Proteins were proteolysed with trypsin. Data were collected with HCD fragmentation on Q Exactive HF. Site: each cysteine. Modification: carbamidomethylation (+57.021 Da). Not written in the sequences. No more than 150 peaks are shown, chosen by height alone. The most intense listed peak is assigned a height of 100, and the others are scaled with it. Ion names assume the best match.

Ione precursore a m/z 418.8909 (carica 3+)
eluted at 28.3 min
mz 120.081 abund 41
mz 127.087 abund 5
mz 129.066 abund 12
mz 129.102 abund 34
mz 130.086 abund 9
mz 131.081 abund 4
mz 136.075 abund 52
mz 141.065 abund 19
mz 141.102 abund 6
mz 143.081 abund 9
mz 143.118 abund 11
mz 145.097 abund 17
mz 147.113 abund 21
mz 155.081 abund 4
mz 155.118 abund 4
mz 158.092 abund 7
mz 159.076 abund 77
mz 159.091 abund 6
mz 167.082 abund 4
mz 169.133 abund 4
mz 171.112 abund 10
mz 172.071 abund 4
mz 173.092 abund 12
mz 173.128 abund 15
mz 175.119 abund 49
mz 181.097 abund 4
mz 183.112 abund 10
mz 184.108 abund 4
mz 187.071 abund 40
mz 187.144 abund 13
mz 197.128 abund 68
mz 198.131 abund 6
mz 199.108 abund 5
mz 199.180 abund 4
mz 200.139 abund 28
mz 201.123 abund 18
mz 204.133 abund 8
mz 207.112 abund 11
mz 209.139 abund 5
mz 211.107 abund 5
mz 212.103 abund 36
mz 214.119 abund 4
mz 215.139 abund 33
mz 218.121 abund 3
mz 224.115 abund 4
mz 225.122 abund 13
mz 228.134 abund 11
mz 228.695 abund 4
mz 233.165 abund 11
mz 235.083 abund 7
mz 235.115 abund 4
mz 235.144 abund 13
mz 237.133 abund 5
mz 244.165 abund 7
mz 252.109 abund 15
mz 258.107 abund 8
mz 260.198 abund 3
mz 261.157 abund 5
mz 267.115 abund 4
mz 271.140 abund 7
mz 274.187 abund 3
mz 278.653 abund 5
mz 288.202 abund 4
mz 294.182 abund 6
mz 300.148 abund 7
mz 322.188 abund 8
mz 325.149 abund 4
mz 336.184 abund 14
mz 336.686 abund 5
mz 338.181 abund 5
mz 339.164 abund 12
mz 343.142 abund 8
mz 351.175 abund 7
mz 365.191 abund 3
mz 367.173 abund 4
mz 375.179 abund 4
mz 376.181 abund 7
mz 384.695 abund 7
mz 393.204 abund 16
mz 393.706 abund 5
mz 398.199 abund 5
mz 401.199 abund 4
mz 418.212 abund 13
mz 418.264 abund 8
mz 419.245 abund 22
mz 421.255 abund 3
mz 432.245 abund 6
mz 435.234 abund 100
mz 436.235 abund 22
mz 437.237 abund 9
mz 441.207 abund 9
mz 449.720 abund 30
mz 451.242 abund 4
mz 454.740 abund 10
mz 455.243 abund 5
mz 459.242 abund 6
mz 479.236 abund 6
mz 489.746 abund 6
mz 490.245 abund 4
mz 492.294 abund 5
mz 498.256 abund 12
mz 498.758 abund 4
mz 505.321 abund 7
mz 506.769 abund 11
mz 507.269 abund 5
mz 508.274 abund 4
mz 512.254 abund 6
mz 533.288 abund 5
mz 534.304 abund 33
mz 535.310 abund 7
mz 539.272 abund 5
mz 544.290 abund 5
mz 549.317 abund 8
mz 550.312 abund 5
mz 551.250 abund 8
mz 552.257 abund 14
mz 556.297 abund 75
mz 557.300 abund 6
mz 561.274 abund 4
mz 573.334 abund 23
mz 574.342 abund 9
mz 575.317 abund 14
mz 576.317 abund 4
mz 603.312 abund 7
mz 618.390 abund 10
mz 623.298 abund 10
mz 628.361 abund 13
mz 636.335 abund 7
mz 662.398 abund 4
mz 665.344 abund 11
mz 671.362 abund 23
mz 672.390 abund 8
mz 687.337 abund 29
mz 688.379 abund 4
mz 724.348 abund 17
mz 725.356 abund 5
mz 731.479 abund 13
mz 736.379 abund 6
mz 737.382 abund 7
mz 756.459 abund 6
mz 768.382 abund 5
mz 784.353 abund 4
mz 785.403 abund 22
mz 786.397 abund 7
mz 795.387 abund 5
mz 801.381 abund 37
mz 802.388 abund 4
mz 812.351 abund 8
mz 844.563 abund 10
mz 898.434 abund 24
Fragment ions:
* 175.119 = y(1)+
* 338.181 = y(2)+
* 435.234 = y(3)+
* 218.121 = y(3)++
* 534.304 = y(4)+
* 671.362 = y(5)+
* 336.184 = y(5)++
* 785.403 = y(6)+
* 393.204 = y(6)++
* 506.769 = y(8)++
* 459.242 = b(8)++
* 158.092 = y(1)-NH3+
* 768.382 = y(6)-NH3+
* 384.695 = y(6)-NH3++
* 498.256 = y(8)-NH3++
* 225.122 = b(2)-H2O+
* 339.164 = b(3)-H2O+
* 215.139 = a(2)+
* 351.175 = int(NHV)
* 365.191 = int(INH)
* 479.236 = int(NINH)
* 136.075 = Imm-Y
* 336.686 = y(5)++ M+1
* 393.706 = y(6)++ M+1
* 436.235 = y(3)+ M+1
* 437.237 = y(3)+ M+2
* 498.758 = y(8)-NH3++ M+1
* 507.269 = y(8)++ M+1
* 535.310 = y(4)+ M+1
Proposed sequence: ELNINHVPYR
Posterior probability: 99%
Mods: none
Molecular formula: C56H87N17O16
Theoretical neutral mass: 1253.6517 Da
Precursor error: -0.6 ppm
Share of listed intensity explained: 27%
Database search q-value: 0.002